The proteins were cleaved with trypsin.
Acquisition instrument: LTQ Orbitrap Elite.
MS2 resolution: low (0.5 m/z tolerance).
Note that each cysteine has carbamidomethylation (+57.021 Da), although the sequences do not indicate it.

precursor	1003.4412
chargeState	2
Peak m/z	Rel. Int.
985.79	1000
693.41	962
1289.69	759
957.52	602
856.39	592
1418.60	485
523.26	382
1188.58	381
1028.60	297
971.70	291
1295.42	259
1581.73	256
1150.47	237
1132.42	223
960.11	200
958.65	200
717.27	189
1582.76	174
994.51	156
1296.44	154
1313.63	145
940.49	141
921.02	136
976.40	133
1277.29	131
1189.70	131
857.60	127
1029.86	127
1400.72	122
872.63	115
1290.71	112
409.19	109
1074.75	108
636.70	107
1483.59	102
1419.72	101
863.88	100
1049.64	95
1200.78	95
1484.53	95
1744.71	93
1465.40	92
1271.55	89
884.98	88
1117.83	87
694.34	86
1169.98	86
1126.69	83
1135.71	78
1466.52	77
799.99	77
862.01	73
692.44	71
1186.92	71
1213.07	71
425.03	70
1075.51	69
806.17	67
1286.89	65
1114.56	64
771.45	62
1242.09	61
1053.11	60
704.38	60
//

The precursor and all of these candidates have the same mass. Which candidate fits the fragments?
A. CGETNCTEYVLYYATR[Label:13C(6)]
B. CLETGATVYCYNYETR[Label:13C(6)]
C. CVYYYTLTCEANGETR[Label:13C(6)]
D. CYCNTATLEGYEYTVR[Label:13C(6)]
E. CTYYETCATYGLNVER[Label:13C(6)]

Answer: E

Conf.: almost certain
Fragment ions:
y3	409.19
y4	523.26
y6	693.41
y7	856.39
y8	957.52
y9	1028.60
y10	1188.58
y11	1289.69
y12	1418.60
y13	1581.73
y14	1744.71
b3	425.03
b5	717.27
b9	1150.47
b10	1313.63
b12	1483.59
y8-NH3	940.49
y11-H2O	1271.55
y12-H2O	1400.72
y14-H2O++	863.88
b9-H2O	1132.42
b10-H2O	1295.42
precursor-H2O++	994.51
y6 iso1	694.34
y8 iso1	958.65
y10 iso1	1189.70
y11 iso1	1290.71
b10-H2O iso1	1296.44
y12 iso1	1419.72
b12 iso1	1484.53
y13 iso1	1582.76